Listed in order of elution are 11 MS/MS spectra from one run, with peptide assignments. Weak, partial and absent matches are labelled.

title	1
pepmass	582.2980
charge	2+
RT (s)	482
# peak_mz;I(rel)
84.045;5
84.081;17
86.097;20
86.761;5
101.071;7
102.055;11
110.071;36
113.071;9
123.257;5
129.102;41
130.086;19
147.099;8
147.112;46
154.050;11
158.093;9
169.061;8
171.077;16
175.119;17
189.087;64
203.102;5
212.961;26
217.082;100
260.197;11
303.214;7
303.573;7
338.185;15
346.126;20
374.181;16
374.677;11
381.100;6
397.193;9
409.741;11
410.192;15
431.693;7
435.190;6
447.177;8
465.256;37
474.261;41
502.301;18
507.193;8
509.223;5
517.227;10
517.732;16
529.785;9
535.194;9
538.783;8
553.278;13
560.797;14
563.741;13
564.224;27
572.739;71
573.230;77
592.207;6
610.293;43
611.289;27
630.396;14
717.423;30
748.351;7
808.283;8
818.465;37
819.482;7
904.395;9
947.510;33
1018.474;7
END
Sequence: SEETSKNQIK
Confidence in the match: confident, 99%
Also possible: none found
Precursor error: -1.3 ppm
Explained intensity: 50%
Cleavages seen: 8 of 9
Protein: Ubiquitin-conjugating enzyme E2 K (UBE2K, P61085)
Location: 19-28
Taxon: Bos taurus
Peak assignments:
- 147.112: y1
- 260.197: y2
- 502.301: y4
- 630.396: y5
- 717.423: y6
- 818.465: y7
- 409.741: y7²⁺
- 947.510: y8
- 474.261: y8²⁺
- 538.783: y9²⁺
- 217.082: b2
- 346.126: b3
- 447.177: b4
- 904.395: b8
- 129.102: y1-H2O
- 130.086: y1-NH3
- 465.256: y8-H2O²⁺
- 529.785: y9-H2O²⁺
- 189.087: a2
- 84.045: imm. E-H2O
- 84.081: imm. K-NH3
- 86.097: imm. L/I
- 101.071: imm. Q
- 102.055: imm. E

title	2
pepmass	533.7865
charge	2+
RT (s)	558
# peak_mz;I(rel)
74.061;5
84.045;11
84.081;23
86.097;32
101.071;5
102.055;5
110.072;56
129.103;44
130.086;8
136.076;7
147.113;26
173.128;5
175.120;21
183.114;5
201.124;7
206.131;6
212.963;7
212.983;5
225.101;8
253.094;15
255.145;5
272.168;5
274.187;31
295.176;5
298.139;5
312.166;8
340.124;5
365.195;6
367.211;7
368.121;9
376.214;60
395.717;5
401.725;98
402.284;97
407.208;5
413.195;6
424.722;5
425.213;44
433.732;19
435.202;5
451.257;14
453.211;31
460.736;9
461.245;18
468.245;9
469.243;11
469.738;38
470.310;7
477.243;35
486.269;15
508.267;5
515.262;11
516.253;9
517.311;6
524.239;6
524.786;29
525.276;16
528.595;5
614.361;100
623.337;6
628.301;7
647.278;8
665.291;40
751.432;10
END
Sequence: LSDHPDVRK
Confidence in the match: confident, 99%
Also possible: none found
Precursor error: +1.6 ppm
Explained intensity: 65%
Cleavages seen: 7 of 8
Protein: 10-formyltetrahydrofolate dehydrogenase (ALDH1L1, E1BMG9)
Location: 637-645
Taxon: Bos taurus
Peak assignments:
- 147.113: y1
- 402.284: y3
- 517.311: y4
- 614.361: y5
- 751.432: y6
- 376.214: y6²⁺
- 433.732: y7²⁺
- 477.243: y8²⁺
- 201.124: b2
- 453.211: b4
- 665.291: b6
- 460.736: b8²⁺
- 129.103: y1-H2O
- 130.086: y1-NH3
- 367.211: y6-H2O²⁺
- 424.722: y7-H2O²⁺
- 425.213: y7-NH3²⁺
- 468.245: y8-H2O²⁺
- 183.114: b2-H2O
- 298.139: b3-H2O
- 435.202: b4-H2O
- 647.278: b6-H2O
- 173.128: a2
- 524.786: precursor-H2O²⁺
- 525.276: precursor-NH3²⁺
- 225.101: internal-DH-CO
- 253.094: internal-DH
- 340.124: internal-SDH
- 84.081: imm. K-NH3
- 86.097: imm. L/I
- 110.072: imm. H

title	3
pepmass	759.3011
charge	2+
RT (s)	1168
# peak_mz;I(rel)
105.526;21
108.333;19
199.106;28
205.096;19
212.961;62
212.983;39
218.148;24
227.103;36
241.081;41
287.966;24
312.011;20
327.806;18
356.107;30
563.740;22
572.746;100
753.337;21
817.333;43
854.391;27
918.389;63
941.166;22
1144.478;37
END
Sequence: EEDPETSM[+15.9949]DSYAK
Confidence in the match: probable, 90%
Also possible: none found
Precursor error: +0.1 ppm
Explained intensity: 66%
Cleavages seen: 4 of 12
Protein: Carnitine O-palmitoyltransferase 1, muscle isoform (CPT1A, A0A3Q1M507)
Location: 429-441
Taxon: Bos taurus
Peak assignments:
- 218.148: y2
- 817.333: y7
- 918.389: y8
- 1144.478: y10
- 572.746: y10²⁺
- 753.337: y7-CH4SO
- 854.391: y8-CH4SO
- 563.740: y10-H2O²⁺
- 241.081: b2-H2O
- 356.107: b3-H2O
- 199.106: internal-PE-CO
- 227.103: internal-PE

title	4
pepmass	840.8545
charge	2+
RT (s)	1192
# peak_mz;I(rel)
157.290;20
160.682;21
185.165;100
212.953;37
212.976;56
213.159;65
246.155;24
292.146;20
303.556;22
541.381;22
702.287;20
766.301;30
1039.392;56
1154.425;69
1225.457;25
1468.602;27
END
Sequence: VIENADGSEEEM[+15.9949]DAR
Confidence in the match: probable, 90%
Also possible: none found
Precursor error: -0.0 ppm
Explained intensity: 60%
Cleavages seen: 6 of 14
Protein: Myosin-11 (MYH11, A0A3Q1LWN6)
Location: 1954-1968
Taxon: Bos taurus
Peak assignments:
- 246.155: y2
- 766.301: y6
- 1039.392: y9
- 1154.425: y10
- 1225.457: y11
- 213.159: b2
- 185.165: a2

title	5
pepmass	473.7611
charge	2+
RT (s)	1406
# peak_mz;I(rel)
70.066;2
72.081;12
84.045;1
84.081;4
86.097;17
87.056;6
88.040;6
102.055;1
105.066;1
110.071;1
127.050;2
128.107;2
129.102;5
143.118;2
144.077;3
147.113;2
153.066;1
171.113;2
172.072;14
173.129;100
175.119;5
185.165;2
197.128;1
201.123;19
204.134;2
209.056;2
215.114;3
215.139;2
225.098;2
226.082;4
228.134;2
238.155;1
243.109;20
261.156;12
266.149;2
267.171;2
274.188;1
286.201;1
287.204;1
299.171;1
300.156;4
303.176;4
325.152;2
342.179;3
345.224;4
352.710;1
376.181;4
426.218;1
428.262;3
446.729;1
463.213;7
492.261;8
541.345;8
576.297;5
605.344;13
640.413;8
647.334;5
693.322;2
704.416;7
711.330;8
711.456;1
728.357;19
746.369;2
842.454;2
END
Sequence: NGAVIM[+15.9949]AVR
Confidence in the match: confident, 99%
Also possible: none found
Precursor error: +1.1 ppm
Explained intensity: 38%
Cleavages seen: 7 of 8
Protein: Peroxiredoxin-like 2A (PRXL2A, Q3ZBK2)
Location: 62-70
Taxon: Bos taurus
Peak assignments:
- 175.119: y1
- 274.188: y2
- 345.224: y3
- 492.261: y4
- 605.344: y5
- 303.176: y5²⁺
- 704.416: y6
- 352.710: y6²⁺
- 172.072: b2
- 243.109: b3
- 342.179: b4
- 428.262: y4-CH4SO
- 541.345: y5-CH4SO
- 640.413: y6-CH4SO
- 711.456: y7-CH4SO
- 225.098: b3-H2O
- 226.082: b3-NH3
- 325.152: b4-NH3
- 87.056: a1
- 144.077: a2
- 215.114: a3
- 228.134: internal-GAV
- 72.081: imm. V
- 86.097: imm. L/I

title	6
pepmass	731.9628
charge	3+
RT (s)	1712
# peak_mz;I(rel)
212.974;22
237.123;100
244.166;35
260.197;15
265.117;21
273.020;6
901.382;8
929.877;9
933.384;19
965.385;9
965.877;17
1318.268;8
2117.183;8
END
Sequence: TYAGM[+15.9949]M[+15.9949]HSSC[+71.0371]QQEMMDIK
Confidence in the match: unlikely, 15%
Also possible: TYAGM[+15.9949]MHSSC[+71.0371]QQEM[+15.9949]MDIK (unlikely, 15%); TYAGMM[+15.9949]HSSC[+71.0371]QQEM[+15.9949]MDIK (unlikely, 10%); TYAGM[+15.9949]MHSSC[+71.0371]QQEMM[+15.9949]DIK (unlikely, 5%); another sequence or form (possible, 55%)
The site of the modification is ambiguous.
Peak assignments (first sequence):
- 260.197: y2
- 929.877: y15²⁺
- 965.385: y16²⁺
- 265.117: b2
- 933.384: y16-CH4SO²⁺
- 237.123: a2

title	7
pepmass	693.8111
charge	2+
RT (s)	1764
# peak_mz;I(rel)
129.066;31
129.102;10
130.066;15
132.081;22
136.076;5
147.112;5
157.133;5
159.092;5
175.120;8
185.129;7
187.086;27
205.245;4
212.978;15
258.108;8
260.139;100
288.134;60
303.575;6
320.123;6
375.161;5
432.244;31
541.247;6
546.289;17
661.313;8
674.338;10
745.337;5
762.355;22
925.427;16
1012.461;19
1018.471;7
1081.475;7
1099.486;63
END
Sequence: TWSSYTDNPSTK
Confidence in the match: confident, 99%
Also possible: none found
Precursor error: -1.6 ppm
Explained intensity: 69%
Cleavages seen: 8 of 11
Protein: LIM domain and actin binding 1 (LIMA1, A0A3Q1MSV9)
Location: 759-770
Taxon: Bos taurus
Peak assignments:
- 147.112: y1
- 432.244: y4
- 546.289: y5
- 661.313: y6
- 762.355: y7
- 925.427: y8
- 1012.461: y9
- 1099.486: y10
- 288.134: b2
- 375.161: b3
- 129.102: y1-H2O
- 745.337: y7-NH3
- 1081.475: y10-H2O
- 541.247: y10-H2O²⁺
- 260.139: a2
- 136.076: imm. Y
- 159.092: imm. W

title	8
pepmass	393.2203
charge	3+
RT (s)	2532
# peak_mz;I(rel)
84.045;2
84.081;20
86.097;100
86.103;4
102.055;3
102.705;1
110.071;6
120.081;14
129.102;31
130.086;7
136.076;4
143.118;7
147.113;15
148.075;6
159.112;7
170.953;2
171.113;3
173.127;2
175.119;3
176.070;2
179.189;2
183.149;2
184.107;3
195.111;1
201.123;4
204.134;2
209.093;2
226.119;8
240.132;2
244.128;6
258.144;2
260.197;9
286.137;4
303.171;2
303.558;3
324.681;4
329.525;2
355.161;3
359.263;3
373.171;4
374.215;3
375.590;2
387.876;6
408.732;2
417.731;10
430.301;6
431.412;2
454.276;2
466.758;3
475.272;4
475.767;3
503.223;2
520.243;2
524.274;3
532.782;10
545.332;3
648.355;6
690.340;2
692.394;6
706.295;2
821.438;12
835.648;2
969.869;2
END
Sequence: IDKEFDAVLK
Confidence in the match: confident, 99%
Also possible: none found
Precursor error: +0.0 ppm
Explained intensity: 72%
Cleavages seen: 9 of 9
Protein: Carboxymethylenebutenolidase homolog (CMBL, A0AAA9S4I6)
Location: 127-136
Taxon: Bos taurus
Peak assignments:
- 147.113: y1
- 260.197: y2
- 359.263: y3
- 430.301: y4
- 545.332: y5
- 692.394: y6
- 821.438: y7
- 475.272: y8²⁺
- 532.782: y9²⁺
- 129.102: y1-H2O
- 130.086: y1-NH3
- 466.758: y8-NH3²⁺
- 524.274: y9-NH3²⁺
- 201.123: a2
- 143.118: internal-AV-CO
- 171.113: internal-AV
- 240.132: internal-KE-H2O
- 244.128: internal-DK
- 258.144: internal-KE
- 286.137: internal-DAV
- 355.161: internal-DKE-H2O
- 373.171: internal-DKE
- 84.045: imm. E-H2O
- 84.081: imm. K-NH3
- 86.097: imm. L/I
- 102.055: imm. E
- 120.081: imm. F

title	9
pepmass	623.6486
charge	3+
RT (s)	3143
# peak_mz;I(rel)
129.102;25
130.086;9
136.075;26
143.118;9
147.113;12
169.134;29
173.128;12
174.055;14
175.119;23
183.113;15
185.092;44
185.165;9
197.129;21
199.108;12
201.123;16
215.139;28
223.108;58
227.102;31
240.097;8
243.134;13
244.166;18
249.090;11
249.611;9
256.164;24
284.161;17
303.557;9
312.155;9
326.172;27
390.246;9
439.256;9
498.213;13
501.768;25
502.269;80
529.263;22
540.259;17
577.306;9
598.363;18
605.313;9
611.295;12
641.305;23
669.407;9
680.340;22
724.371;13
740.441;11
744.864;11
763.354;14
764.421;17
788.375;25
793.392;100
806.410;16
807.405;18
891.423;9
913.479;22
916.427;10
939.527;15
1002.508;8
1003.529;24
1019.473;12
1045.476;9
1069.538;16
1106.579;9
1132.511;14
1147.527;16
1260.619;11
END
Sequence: [+42.0106]-AAVPEVLQQQEEDRSK
Confidence in the match: confident, 99%
Also possible: none found
Precursor error: -1.9 ppm
Explained intensity: 33%
Cleavages seen: 11 of 15
Protein: Sorting nexin-5 (SNX5, Q3ZBM5)
Location: 2-17
Taxon: Bos taurus
Peak assignments:
- 147.113: y1
- 390.246: y3
- 763.354: y6
- 891.423: y7
- 1019.473: y8
- 1147.527: y9
- 1260.619: y10
- 680.340: y11²⁺
- 744.864: y12²⁺
- 793.392: y13²⁺
- 529.263: y13³⁺
- 185.092: b2
- 284.161: b3
- 1106.579: b10
- 129.102: y1-H2O
- 130.086: y1-NH3
- 256.164: a3
- 326.172: internal-VPE
- 439.256: internal-PEVL

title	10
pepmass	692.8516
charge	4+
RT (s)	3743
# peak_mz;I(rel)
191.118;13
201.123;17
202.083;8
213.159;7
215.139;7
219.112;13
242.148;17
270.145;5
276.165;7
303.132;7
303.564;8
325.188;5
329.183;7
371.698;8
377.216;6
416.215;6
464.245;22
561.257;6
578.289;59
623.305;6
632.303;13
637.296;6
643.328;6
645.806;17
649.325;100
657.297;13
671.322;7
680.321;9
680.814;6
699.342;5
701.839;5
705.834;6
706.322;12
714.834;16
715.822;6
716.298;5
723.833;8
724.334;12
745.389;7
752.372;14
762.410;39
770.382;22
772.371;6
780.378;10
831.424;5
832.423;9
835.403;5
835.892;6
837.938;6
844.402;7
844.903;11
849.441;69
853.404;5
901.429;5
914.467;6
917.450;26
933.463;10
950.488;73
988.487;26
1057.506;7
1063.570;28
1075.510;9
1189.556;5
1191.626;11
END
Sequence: FAAEHTIFASNTSSLQITSLANSTTR
Confidence in the match: confident, 99%
Also possible: none found
Precursor error: -0.1 ppm
Explained intensity: 84%
Cleavages seen: 18 of 25
Peak assignments:
- 276.165: y2
- 377.216: y3
- 464.245: y4
- 578.289: y5
- 649.325: y6
- 762.410: y7
- 849.441: y8
- 950.488: y9
- 1063.570: y10
- 1191.626: y11
- 219.112: b2
- 657.297: b6
- 770.382: b7
- 917.450: b8
- 988.487: b9
- 1075.510: b10
- 1189.556: b11
- 645.806: b12²⁺
- 853.404: b16²⁺
- 561.257: y5-NH3
- 632.303: y6-NH3
- 745.389: y7-NH3
- 831.424: y8-H2O
- 416.215: y8-H2O²⁺
- 933.463: y9-NH3
- 752.372: b7-H2O
- 1057.506: b10-H2O
- 637.296: b12-NH3²⁺
- 680.321: b13-H2O²⁺
- 680.814: b13-NH3²⁺
- 723.833: b14-H2O²⁺
- 780.378: b15-H2O²⁺
- 844.402: b16-H2O²⁺
- 844.903: b16-NH3²⁺
- 191.118: a2
- 201.123: internal-SL
- 202.083: internal-SN
- 215.139: internal-TI
- 242.148: internal-LQ
- 303.132: internal-SNT
- 329.183: internal-SLQ
- 724.334: b14-H2O²⁺ 13C

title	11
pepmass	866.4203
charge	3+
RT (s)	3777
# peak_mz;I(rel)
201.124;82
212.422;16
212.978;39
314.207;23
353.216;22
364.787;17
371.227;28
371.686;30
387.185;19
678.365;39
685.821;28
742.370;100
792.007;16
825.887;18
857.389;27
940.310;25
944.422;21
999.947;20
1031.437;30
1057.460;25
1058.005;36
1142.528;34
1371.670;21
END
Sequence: SLLGLDSGELQGGPELSSDPSM[+15.9949]HVR
Confidence in the match: probable, 90%
Also possible: none found
Precursor error: -1.9 ppm
Explained intensity: 74%
Cleavages seen: 10 of 24
Protein: Tuberin (TSC2, A0A3Q1MMP5)
Location: 1036-1060
Taxon: Bos taurus
Peak assignments:
- 742.370: y6
- 371.686: y6²⁺
- 857.389: y7
- 944.422: y8
- 1031.437: y9
- 685.821: y12²⁺
- 999.947: y19²⁺
- 1057.460: y20²⁺
- 1142.528: y22²⁺
- 201.124: b2
- 314.207: b3
- 371.227: b4
- 678.365: y6-CH4SO
- 353.216: b4-H2O
- 387.185: internal-SGEL

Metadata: In terms of species, the sample is from Bos taurus. Conditions of this sample: strain: German Holstein; material: kidney cortex and medulla; medium: total mixed ration, 15% crude protein. Enzyme used for proteolysis: trypsin. Instrument used: Q Exactive HF.